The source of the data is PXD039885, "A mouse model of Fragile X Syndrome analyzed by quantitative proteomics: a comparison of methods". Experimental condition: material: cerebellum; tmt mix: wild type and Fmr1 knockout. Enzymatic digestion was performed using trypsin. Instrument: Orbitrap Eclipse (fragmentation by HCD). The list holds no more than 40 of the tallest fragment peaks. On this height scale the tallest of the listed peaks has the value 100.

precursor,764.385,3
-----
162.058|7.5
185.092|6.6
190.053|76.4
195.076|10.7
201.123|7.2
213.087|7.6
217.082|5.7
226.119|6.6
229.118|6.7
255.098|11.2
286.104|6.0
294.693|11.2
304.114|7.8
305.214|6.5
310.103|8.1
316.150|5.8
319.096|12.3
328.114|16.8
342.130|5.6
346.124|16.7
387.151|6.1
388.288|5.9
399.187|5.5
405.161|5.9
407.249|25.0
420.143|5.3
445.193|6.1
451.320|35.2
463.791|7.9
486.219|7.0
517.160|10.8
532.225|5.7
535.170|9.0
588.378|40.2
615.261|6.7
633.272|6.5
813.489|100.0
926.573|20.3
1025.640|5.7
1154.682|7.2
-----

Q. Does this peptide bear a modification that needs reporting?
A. Yes; acetylation on the N-terminus, oxidation on M1 and a TMTpro tag on K17.

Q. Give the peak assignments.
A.
- 162.06: a1
- 190.05: b1
- 201.12: int. VT
- 217.08: int. TD
- 226.12: int. PQ
- 229.12: int. VE
- 255.10: b2-64
- 286.10: int. TSD-18
- 294.69: y2^2+
- 304.11: int. TSD
- 305.21: intact tag
- 316.15: int. TDV
- 319.10: b2
- 328.11: int. ETD-18
- 346.12: int. ETD
- 405.16: int. TSDT
- 407.25: y4^2+
- 420.14: b3
- 445.19: int. ETDV
- 451.32: y1
- 463.79: y5^2+
- 517.16: b4-18
- 535.17: b4
- 588.38: y2
- 813.49: y4
- 926.57: y5
- 1025.64: y6
- 1154.68: y7

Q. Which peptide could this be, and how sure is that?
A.
* [Acetyl]-M[Oxidation]ETDVTSDTVEVLPQHK[TMTpro] (99%)

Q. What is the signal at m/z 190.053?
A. Ion b1 is the peak at m/z 190.053: the first residue (M), charge 1+.

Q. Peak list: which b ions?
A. b1, b2, b3 and b4.